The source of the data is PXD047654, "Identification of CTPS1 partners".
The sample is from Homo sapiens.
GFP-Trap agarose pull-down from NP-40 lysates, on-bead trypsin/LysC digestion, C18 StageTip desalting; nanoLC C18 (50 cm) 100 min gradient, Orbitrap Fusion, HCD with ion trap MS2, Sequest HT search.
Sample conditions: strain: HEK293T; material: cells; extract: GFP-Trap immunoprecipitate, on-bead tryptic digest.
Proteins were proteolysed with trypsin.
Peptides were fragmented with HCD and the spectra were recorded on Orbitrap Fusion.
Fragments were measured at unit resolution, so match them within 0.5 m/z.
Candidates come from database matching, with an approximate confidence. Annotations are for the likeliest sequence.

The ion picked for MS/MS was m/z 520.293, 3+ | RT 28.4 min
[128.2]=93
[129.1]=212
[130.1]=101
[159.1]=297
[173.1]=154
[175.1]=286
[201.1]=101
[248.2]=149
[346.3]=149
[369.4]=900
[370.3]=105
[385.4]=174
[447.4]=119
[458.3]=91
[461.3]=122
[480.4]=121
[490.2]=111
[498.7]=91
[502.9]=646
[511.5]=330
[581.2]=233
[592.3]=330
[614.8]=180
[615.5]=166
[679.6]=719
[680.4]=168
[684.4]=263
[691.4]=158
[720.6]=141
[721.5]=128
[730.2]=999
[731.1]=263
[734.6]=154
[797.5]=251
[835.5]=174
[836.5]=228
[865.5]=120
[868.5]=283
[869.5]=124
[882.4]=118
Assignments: 592.3 [y5], 868.5 [b8], 684.4 [b6], 797.5 [b7], 129.1 [y1-H2O], 691.4 [y6], 346.3 [y3], 869.5 [b8 13C], 461.3 [y4], 480.4 [b4-H2O]
Best candidate: LIRDEGLAVMDKAK [very strong, 99%]
Formula: C67H119N19O21S; Calculated mass: 1557.8549 Da; Share of listed intensity explained: 21%; Cleavages seen: 6 of 13; Protein's organism: Homo sapiens; Precursor neutral mass: 1557.857 Da; Residues the ladder does not order: L1-G6, K12-K14